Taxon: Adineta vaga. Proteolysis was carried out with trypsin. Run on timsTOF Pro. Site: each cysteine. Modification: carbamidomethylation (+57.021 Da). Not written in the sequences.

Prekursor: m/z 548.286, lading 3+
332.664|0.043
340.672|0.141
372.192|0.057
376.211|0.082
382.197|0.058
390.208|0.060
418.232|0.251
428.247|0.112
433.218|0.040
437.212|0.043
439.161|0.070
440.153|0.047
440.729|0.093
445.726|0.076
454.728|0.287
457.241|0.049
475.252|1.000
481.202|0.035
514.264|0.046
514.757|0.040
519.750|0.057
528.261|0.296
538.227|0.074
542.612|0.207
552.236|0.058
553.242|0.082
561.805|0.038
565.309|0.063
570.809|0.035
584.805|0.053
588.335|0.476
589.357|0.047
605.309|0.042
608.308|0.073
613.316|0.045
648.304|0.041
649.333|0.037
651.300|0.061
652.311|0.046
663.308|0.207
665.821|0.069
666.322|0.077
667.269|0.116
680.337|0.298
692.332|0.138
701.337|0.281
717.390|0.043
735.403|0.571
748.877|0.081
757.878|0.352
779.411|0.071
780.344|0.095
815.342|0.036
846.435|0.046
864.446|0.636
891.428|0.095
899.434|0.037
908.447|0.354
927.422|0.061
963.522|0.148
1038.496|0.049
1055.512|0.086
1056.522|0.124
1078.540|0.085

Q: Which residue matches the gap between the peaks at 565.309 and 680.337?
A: Gap of 115.028 observed, consistent with residue mass 115.027 for asparagine (N) with deamidation.

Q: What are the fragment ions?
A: b6^2 = 340.672; b7^2 = 390.208; y4 = 418.232; b4 = 428.247; internal-LADH = 437.212; b8-H2O^2 = 445.726; b8^2 = 454.728; y5-H2O = 457.241; y5 = 475.252; internal-HN[Deamidated]VE = 481.202; b9-NH3^2 = 519.750; b9^2 = 528.261; p-NH3^3 = 542.612; b5 = 565.309; b10^2 = 584.805; y6 = 588.335; y11^2 = 608.308; b11^2 = 613.316; b6-NH3 = 663.308; y12^2 = 665.821; y12^2 isotope = 666.322; b6 = 680.337; y13-H2O^2 = 692.332; y13^2 = 701.337; y7-H2O = 717.390; y7 = 735.403; b14^2 = 748.877; y14^2 = 757.878; b7 = 779.411; y8-H2O = 846.435; y8 = 864.446; b8-NH3 = 891.428; b8 = 908.447; y9 = 963.522; b9-NH3 = 1038.496; b9 = 1055.512; y10 = 1078.540

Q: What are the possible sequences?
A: KLADHN[Deamidated]VEFIGPSSK [confident]

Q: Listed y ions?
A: y4, y5, y6, y7, y8, y9, y10, y11, y12, y13 and y14.

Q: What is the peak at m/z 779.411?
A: The peak at m/z 779.411 comes from b7, that is, the first 7 residues (KLADHNV), charge 1+.